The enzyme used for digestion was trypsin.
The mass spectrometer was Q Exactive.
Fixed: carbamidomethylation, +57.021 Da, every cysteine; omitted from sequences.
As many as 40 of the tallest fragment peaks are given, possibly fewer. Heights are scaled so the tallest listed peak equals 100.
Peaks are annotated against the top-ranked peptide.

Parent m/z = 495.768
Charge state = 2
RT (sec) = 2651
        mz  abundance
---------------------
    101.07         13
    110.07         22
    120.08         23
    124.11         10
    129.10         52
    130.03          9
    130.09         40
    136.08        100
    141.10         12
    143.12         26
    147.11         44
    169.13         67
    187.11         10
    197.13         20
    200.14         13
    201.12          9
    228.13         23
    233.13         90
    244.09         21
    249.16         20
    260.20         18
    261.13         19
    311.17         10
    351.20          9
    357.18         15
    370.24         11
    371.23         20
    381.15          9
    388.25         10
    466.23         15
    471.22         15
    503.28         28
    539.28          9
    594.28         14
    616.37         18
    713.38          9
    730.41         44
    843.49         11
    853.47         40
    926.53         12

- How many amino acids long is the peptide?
  The peptide has 8 residues.

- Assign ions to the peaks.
  101.07 = Imm-Q | 129.10 = y1-H2O | 130.09 = y1-NH3 | 147.11 = y1 | 197.13 = b2-CH4SO | 233.13 = a2 | 260.20 = y2 | 261.13 = b2 | 311.17 = b3-CH4SO | 357.18 = int(LDQ) | 370.24 = y3-H2O | 371.23 = y3-NH3 | 388.25 = y3 | 471.22 = int(NLDQ) | 503.28 = y4 | 539.28 = b5-CH4SO | 616.37 = y5 | 713.38 = y6-NH3 | 730.41 = y6 | 843.49 = y7

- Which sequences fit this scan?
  {"M(ox)LNLDQIK": "high, 99%"}

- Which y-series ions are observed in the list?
  y1, y2, y3, y4, y5, y6 and y7.